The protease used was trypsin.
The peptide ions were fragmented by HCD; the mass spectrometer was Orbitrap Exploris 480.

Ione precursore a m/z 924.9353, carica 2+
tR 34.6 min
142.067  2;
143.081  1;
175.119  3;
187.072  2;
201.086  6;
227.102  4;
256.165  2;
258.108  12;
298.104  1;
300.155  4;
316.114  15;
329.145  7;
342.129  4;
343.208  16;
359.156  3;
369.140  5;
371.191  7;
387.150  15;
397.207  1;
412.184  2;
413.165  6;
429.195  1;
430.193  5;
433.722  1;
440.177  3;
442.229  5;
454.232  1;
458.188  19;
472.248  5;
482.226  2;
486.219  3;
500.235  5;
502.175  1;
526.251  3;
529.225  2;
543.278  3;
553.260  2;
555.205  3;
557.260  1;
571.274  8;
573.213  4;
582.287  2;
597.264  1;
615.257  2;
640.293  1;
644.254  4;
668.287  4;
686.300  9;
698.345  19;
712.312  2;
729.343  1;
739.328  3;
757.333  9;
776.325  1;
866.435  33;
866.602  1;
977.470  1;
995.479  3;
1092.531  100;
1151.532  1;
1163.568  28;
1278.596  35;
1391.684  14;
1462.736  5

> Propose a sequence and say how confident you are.
* AEDAALDAPEPAPEEPAR (99%)

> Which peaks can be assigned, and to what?
175.119 y1, 343.208 y3, 472.248 y4, 698.345 y6, 866.435 y8, 995.479 y9, 1092.531 y10, 1163.568 y11, 582.287 y11 2+, 1278.596 y12, 1391.684 y13, 201.086 b2, 316.114 b3, 387.150 b4, 458.188 b5, 571.274 b6, 686.300 b7, 757.333 b8, 977.470 y9-H2O, 298.104 b3-H2O, 369.140 b4-H2O, 440.177 b5-H2O, 553.260 b6-H2O, 668.287 b7-H2O, 739.328 b8-H2O, 359.156 a4, 430.193 a5, 543.278 a6, 729.343 a8, 143.081 int AA, 187.072 int DA, 227.102 int PE, 256.165 int AAL, 258.108 int DAA, 300.155 int ALD, 371.191 int DAAL, 397.207 int LDAP, 413.165 int DAPE